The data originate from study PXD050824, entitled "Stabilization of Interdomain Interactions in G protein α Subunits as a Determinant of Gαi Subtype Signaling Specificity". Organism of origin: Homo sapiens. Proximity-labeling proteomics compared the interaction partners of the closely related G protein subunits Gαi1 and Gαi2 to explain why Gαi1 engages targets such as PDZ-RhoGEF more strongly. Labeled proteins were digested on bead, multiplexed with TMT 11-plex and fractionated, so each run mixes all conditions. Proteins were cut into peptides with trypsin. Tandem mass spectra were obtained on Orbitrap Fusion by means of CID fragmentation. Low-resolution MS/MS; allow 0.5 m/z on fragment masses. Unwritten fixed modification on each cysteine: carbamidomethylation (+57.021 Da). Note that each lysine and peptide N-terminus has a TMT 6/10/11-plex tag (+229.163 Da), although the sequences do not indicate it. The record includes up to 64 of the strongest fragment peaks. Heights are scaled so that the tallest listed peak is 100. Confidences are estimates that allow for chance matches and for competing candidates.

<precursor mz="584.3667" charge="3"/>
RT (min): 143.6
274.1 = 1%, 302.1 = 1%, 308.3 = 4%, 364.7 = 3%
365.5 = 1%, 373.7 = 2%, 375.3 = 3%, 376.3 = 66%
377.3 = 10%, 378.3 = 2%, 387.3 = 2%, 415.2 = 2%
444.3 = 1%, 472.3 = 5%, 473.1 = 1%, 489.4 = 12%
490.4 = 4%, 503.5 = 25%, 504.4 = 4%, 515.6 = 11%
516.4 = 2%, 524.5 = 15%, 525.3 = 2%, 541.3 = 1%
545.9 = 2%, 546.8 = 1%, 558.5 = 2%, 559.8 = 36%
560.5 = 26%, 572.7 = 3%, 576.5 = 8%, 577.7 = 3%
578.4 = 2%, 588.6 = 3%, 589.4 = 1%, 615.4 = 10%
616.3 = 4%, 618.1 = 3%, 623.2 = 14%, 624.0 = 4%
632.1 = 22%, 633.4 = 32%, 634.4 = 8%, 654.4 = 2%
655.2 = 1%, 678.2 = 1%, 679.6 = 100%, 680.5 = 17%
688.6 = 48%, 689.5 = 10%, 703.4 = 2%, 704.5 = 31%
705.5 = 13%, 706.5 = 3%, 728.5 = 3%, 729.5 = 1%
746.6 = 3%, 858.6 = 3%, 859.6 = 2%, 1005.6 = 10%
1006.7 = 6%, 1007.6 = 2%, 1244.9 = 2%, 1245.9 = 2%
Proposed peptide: LTFIPGFIGSLK, probability 0.99
Theoretical neutral mass: 1750.0799 Da
Share of listed intensity explained: 80%
Bonds covered: 8 of 11
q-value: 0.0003
Protein match: Erbin (ERBIN, Q96RT1)
Protein's organism: Homo sapiens
Order not shown by the fragments: L1-T2, F3-I4, P5-G6
Ions assigned:
mz,ion
373.7,y5^2
376.3,y1
377.3,y1+i
444.3,b2
489.4,y2
490.4,y2+i
503.5,b7^2
515.6,y8-H2O^2
524.5,y8^2
559.8,b8^2
576.5,y3
588.6,b9^2
615.4,y4-H2O
616.3,y4-H2O+i
623.2,b10-H2O^2
632.1,b10^2
633.4,y4
634.4,y4+i
654.4,y10^2
679.6,b11-H2O^2
688.6,b11^2
704.5,b4
705.5,b4+i
728.5,y5-H2O
729.5,y5-H2O+i
746.6,y5
858.6,b6
1005.6,b7
1006.7,b7+i